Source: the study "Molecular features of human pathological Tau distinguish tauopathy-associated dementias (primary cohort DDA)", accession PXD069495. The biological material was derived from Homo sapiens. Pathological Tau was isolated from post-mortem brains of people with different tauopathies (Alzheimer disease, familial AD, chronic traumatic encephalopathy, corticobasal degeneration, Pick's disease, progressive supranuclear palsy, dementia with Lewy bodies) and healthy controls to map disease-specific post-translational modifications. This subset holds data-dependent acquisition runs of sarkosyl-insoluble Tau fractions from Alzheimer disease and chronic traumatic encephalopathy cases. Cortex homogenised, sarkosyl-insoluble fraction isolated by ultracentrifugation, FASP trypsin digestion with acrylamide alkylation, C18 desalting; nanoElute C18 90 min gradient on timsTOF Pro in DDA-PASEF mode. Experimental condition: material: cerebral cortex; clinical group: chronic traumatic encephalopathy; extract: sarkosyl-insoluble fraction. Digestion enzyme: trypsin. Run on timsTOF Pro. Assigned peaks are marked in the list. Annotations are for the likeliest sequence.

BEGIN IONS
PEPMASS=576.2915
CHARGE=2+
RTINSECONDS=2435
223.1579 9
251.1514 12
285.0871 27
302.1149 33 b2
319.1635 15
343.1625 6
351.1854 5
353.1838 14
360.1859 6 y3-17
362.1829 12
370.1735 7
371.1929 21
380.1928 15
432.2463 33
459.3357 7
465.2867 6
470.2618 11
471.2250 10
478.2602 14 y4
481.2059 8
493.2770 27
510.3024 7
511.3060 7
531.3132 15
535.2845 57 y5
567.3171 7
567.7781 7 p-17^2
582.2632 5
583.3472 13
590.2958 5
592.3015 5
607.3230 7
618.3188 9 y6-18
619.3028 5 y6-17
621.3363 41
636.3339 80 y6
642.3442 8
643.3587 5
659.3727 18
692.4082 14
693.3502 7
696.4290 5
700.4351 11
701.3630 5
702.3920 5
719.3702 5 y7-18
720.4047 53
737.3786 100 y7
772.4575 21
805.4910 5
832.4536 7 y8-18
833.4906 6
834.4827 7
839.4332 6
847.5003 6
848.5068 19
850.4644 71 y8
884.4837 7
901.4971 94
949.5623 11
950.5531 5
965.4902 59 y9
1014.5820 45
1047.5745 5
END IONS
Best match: WDLTTGTTTR 99%
Mods: none
Chemical formula: C49H78N14O18
Calculated mass: 1150.5619 Da
Precursor mass error: +5.7 ppm
Intensity explained: 39%
Backbone bonds with an ion: 6 of 9
Measured neutral mass: 1150.568 Da
Cleavage: one end was not made by the enzyme
Residues the ladder does not order: T7-R10